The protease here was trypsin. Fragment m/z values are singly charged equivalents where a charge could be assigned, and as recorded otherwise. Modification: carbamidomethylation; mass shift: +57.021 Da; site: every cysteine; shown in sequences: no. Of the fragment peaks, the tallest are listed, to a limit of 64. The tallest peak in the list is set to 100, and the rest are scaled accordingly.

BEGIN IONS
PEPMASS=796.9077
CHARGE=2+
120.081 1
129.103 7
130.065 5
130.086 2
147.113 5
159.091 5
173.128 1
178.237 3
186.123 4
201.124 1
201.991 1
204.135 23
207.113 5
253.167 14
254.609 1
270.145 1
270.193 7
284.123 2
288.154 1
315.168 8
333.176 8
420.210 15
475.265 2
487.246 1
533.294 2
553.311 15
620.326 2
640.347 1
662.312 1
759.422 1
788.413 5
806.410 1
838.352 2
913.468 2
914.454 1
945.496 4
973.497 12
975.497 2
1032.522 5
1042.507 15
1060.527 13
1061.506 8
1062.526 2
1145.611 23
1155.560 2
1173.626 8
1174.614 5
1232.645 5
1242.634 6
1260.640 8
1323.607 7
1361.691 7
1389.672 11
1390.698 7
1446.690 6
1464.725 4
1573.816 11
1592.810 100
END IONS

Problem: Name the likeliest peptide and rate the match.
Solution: IRPADSFWSISEGK [confident, 99%]

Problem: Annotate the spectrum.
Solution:
imm F: 120.08
y1-H2O: 129.10
y1-NH3: 130.09
y1: 147.11
imm W: 159.09
internal SI-CO: 173.13
y2-H2O: 186.12
internal SI: 201.12
y2: 204.14
b2-NH3: 253.17
internal SIS-H2O: 270.15
b2: 270.19
internal PAD: 284.12
internal SIS: 288.15
y3-H2O: 315.17
y3: 333.18
y4: 420.21
b8²⁺: 487.25
y5: 533.29
b5: 553.31
y6: 620.33
b6: 640.35
y12²⁺: 662.31
y7: 806.41
a8: 945.50
b8: 973.50
a9: 1032.52
b9-H2O: 1042.51
b9: 1060.53
a10: 1145.61
b10: 1173.63
a11: 1232.65
b11-H2O: 1242.63
b11: 1260.64
y12: 1323.61
a12: 1361.69
b12: 1389.67
b13: 1446.69
precursor: 1592.81

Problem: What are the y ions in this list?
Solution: y1, y2, y3, y4, y5, y6, y7 and y12.

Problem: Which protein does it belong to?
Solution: NudC domain-containing protein 3 (LOC113492086, A0A7E5VA71, Trichoplusia ni), residues 223 to 236.